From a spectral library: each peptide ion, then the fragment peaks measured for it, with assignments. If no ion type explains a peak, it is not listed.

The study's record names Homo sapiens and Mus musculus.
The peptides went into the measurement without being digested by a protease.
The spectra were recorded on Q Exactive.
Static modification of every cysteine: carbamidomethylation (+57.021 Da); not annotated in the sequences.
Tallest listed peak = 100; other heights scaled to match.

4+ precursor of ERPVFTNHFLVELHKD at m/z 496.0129
102.054 <17> [a1]
110.071 <81> [immonium H]
120.081 <88> [immonium F]
200.102 <7> [y3++]
245.112 <4> [y2-NH3]
251.148 <11> [internal-LH]
262.139 <27> [y2]
266.160 <18> [internal-HK]
269.124 <11> [b2-NH3]
285.134 <4> [internal-HF]
286.151 <16> [b2]
353.155 <5> [internal-TNH]
362.180 <5> [internal-ELH-H2O]
379.244 <5> [internal-LHK]
380.195 <11> [internal-ELH]
399.197 <38> [y3]
454.275 <16> [a4]
464.259 <6> [b4-H2O]
482.273 <42> [b4]
491.504 <4> [p-H2O++++]
508.285 <6> [internal-ELHK]
512.281 <39> [y4]
555.774 <6> [b9-H2O++]
612.315 <8> [b5-NH3]
623.314 <23> [y5-H2O]
629.339 <13> [b5]
641.320 <22> [y5]
676.849 <5> [y11++]
712.373 <6> [b6-H2O]
740.390 <11> [y6]
844.426 <36> [b7]
853.469 <11> [y7]
953.489 <32> [a8]
981.476 <100> [b8]
1000.533 <7> [y8]
1100.561 <20> [a9]
1111.533 <16> [b9-NH3]
1128.553 <99> [b9]
1137.599 <14> [y9]
1224.616 <23> [b10-NH3]
1241.641 <54> [b10]
1251.644 <13> [y10]
1340.715 <23> [b11]
1469.736 <13> [b12]
1981.032 <48> [p]
P(correct): 98%